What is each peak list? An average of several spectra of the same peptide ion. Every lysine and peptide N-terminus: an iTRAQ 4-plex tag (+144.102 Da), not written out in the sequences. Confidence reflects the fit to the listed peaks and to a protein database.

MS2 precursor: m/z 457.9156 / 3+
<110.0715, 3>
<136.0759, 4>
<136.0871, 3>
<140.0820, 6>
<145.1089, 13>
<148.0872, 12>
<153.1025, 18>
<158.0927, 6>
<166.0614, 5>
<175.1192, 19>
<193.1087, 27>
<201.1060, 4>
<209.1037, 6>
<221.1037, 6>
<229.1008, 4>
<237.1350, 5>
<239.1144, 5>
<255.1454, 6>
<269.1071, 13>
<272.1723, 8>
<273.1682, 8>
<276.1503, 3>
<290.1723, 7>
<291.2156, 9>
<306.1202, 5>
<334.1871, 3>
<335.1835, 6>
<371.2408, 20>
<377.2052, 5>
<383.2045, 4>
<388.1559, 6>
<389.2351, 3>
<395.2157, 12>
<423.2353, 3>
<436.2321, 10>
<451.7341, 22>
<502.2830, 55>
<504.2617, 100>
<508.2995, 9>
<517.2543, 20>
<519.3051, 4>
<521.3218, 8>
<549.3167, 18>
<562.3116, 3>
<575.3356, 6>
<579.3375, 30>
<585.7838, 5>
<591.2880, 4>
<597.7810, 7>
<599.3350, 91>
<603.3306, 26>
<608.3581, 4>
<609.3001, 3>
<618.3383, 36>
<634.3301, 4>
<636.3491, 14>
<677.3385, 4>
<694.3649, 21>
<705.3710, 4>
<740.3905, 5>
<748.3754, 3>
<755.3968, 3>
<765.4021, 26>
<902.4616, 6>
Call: QYLSHPMVPR
Probability: 0.99
Monoisotopic mass: 1370.7251 Da; Share of listed intensity explained: 40%; Backbone bonds with an ion: 9 of 9; Order not shown by the fragments: none
What each peak is:
<110.0715, 3> (imm H)
<136.0759, 4> (imm Y)
<136.0871, 3> (unknown)
<140.0820, 6> (unknown)
<145.1089, 13> (tag ion)
<148.0872, 12> (unknown)
<153.1025, 18> (unknown)
<158.0927, 6> (y1-NH3)
<166.0614, 5> (unknown)
<175.1192, 19> (y1)
<193.1087, 27> (unknown)
<201.1060, 4> (unknown)
<209.1037, 6> (unknown)
<221.1037, 6> (unknown)
<229.1008, 4> (unknown)
<237.1350, 5> (unknown)
<239.1144, 5> (unknown)
<255.1454, 6> (y2-NH3)
<269.1071, 13> (unknown)
<272.1723, 8> (y2)
<273.1682, 8> (b1)
<276.1503, 3> (unknown)
<290.1723, 7> (unknown)
<291.2156, 9> (unknown)
<306.1202, 5> (unknown)
<334.1871, 3> (unknown)
<335.1835, 6> (unknown)
<371.2408, 20> (y3)
<377.2052, 5> (unknown)
<383.2045, 4> (unknown)
<388.1559, 6> (unknown)
<389.2351, 3> (unknown)
<395.2157, 12> (unknown)
<423.2353, 3> (unknown)
<436.2321, 10> (b2)
<451.7341, 22> (unknown)
<502.2830, 55> (y4)
<504.2617, 100> (unknown)
<508.2995, 9> (unknown)
<517.2543, 20> (unknown)
<519.3051, 4> (unknown)
<521.3218, 8> (a3)
<549.3167, 18> (b3)
<562.3116, 3> (unknown)
<575.3356, 6> (unknown)
<579.3375, 30> (unknown)
<585.7838, 5> (unknown)
<591.2880, 4> (unknown)
<597.7810, 7> (unknown)
<599.3350, 91> (y5)
<603.3306, 26> (unknown)
<608.3581, 4> (a4)
<609.3001, 3> (unknown)
<618.3383, 36> (b4-H2O)
<634.3301, 4> (unknown)
<636.3491, 14> (b4)
<677.3385, 4> (unknown)
<694.3649, 21> (unknown)
<705.3710, 4> (unknown)
<740.3905, 5> (unknown)
<748.3754, 3> (unknown)
<755.3968, 3> (b5-H2O)
<765.4021, 26> (unknown)
<902.4616, 6> (unknown)

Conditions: Species of origin: Plasmodium falciparum. Fragmented by HCD.